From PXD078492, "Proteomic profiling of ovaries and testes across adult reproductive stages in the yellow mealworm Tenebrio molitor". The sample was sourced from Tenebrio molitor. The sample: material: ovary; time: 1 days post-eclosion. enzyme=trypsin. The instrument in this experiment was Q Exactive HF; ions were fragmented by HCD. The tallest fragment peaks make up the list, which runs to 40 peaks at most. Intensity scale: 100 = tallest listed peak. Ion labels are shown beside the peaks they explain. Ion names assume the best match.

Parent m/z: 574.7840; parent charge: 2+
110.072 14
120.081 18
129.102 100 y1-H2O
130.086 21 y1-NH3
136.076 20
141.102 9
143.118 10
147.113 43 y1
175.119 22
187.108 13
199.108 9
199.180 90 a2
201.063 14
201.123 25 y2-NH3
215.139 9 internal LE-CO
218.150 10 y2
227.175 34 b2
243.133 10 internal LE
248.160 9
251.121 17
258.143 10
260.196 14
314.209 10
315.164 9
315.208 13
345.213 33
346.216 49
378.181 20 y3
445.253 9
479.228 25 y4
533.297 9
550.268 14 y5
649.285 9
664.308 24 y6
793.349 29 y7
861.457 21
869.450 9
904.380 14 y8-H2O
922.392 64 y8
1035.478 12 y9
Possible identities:
  LLEENATC[Carbamidomethyl]AK (firm)
Mods: carbamidomethylation on C8
Calculated monoisotopic mass: 1147.5543 Da
Error: -0.8 ppm
Taxon: Tenebrio molitor
Cleavage: one end was not made by the enzyme
Residues the ladder does not order: none